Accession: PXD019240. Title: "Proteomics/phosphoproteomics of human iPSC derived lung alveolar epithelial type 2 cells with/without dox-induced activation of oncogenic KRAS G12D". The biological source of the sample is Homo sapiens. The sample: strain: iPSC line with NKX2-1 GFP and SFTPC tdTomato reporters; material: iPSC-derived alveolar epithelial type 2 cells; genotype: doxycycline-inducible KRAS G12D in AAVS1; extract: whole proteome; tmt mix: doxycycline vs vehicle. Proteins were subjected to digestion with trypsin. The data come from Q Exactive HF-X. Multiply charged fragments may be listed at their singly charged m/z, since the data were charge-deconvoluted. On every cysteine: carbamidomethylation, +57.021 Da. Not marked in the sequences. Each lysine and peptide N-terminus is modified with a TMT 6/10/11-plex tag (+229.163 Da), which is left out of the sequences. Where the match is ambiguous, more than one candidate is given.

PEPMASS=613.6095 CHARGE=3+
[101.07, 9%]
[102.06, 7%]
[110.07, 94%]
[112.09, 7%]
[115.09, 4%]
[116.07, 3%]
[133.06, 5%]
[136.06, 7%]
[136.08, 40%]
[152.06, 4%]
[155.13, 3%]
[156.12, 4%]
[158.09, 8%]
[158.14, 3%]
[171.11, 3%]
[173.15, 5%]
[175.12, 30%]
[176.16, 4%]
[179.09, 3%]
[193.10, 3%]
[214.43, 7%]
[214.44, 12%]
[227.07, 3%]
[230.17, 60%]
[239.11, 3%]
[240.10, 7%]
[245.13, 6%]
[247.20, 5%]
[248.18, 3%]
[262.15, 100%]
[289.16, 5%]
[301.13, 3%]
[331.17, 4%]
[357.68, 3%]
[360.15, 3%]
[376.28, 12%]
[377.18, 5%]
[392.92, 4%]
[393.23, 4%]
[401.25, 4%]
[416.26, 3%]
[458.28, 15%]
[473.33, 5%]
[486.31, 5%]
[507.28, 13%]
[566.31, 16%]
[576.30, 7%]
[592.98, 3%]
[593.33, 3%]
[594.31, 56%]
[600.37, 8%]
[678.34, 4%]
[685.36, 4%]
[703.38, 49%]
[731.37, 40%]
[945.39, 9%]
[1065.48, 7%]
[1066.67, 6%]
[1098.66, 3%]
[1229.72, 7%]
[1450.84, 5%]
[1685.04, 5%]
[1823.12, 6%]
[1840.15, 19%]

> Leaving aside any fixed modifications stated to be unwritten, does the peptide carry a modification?
Yep: deamidation on N13.

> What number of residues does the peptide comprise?
It contains 15 residues.

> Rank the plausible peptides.
YGGSHYSSSGYSN[+0.9840]SR - 0.99

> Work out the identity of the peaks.
110.07 is imm. H | 112.09 is imm. R-NH3 | 136.08 is imm. Y | 158.09 is y(1)-NH3+ | 175.12 is y(1)+ | 230.17 is intact tag | 245.13 is y(2)-NH3+ | 262.15 is y(2)+ | 301.13 is int(HY) | 360.15 is y(3)-NH3+ | 377.18 is y(3)+ | 393.23 is b(1)+ | 507.28 is b(3)+ | 566.31 is a(4)+ | 576.30 is b(4)-H2O+ | 594.31 is b(4)+ | 703.38 is a(5)+ | 731.37 is b(5)+ | 945.39 is y(9)+

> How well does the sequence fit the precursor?
From the calculated m/z, 613.6096, an error of -0.2 ppm follows.